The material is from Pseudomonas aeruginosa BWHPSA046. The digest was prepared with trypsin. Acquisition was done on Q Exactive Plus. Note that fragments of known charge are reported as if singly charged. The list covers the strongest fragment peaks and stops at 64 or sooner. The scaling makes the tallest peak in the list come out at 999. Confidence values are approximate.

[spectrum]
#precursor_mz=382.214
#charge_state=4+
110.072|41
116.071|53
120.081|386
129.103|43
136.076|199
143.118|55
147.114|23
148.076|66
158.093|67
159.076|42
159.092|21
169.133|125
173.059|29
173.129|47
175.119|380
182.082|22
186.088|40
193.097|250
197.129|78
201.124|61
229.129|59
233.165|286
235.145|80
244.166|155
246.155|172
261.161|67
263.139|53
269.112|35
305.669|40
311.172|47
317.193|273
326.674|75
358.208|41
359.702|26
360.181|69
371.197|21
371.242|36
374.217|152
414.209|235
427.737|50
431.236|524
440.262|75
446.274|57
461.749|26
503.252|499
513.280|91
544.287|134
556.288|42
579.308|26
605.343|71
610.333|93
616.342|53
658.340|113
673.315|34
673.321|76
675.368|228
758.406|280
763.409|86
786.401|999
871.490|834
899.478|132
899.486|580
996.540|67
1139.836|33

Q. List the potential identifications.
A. LGVNHHQIPVNAAR [0.99]

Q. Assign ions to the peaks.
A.
* 175.119 = y1
* 246.155 = y2
* 317.193 = y3
* 431.236 = y4
* 658.340 = b6
* 786.401 = b7
* 899.486 = b8
* 996.540 = b9
* 158.093 = y1-NH3
* 229.129 = y2-NH3
* 414.209 = y4-NH3
* 513.280 = y5-NH3
* 610.333 = y6-NH3
* 305.669 = y6-NH3²⁺
* 143.118 = a2
* 758.406 = a7
* 871.490 = a8
* 169.133 = internal PV-CO
* 186.088 = internal NA
* 197.129 = internal PV
* 311.172 = internal PVN
* 110.072 = Imm-H

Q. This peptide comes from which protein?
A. Catalase A (katA, O52762), residues 346 to 359.

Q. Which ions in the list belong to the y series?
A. y1, y2, y3 and y4.

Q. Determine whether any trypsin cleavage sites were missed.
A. There are none.

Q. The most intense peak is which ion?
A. At m/z 786.401 the ion is b7, which denotes the first 7 residues (LGVNHHQ), charge 1+.